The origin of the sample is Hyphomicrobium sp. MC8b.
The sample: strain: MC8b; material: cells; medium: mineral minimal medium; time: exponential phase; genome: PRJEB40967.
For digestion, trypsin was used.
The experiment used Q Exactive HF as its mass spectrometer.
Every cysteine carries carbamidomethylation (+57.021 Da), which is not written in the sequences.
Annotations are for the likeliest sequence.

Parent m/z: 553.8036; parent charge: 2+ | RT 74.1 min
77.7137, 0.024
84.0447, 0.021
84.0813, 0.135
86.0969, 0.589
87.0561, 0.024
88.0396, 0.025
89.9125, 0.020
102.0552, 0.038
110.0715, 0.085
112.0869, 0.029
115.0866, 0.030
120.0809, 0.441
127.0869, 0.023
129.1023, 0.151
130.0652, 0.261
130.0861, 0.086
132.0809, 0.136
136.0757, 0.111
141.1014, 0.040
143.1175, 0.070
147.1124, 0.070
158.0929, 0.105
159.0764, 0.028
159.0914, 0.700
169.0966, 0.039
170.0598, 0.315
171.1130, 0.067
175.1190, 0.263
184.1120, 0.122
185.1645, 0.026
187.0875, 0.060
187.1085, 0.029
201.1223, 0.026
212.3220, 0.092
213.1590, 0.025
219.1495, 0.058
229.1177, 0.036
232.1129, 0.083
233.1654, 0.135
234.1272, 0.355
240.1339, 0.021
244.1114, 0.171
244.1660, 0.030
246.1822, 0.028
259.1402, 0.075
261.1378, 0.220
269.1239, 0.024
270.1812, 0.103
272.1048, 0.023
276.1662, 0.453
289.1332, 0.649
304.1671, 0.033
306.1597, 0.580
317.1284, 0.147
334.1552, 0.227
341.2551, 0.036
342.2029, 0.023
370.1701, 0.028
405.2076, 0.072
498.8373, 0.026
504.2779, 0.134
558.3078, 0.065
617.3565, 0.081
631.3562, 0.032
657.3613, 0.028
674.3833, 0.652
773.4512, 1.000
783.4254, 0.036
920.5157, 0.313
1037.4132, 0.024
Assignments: {"84.04": "Imm-E-H2O", "86.10": "Imm-L/I", "102.06": "Imm-E", "112.09": "Imm-R-NH3", "120.08": "Imm-F", "143.12": "int GL-CO", "158.09": "y1-NH3", "159.09": "Imm-W", "171.11": "int GL", "175.12": "y1", "185.16": "int LV-CO", "201.12": "int VE-CO", "213.16": "int LV", "229.12": "int VE", "259.14": "y2-NH3", "270.18": "int VGL", "276.17": "y2", "304.17": "int FVG", "306.16": "a2", "334.16": "b2", "342.20": "int LVE", "405.21": "y3", "504.28": "y4", "617.36": "y5", "657.36": "y6-NH3", "674.38": "y6", "773.45": "y7", "920.52": "y8"}
Possible peptides:
  WFVGLVETR, probability 99%
Formula: C53H79N13O13
Error: +0.6 ppm
Backbone bonds with an ion: 8 of 8
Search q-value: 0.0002
Neutral mass: 1105.593 Da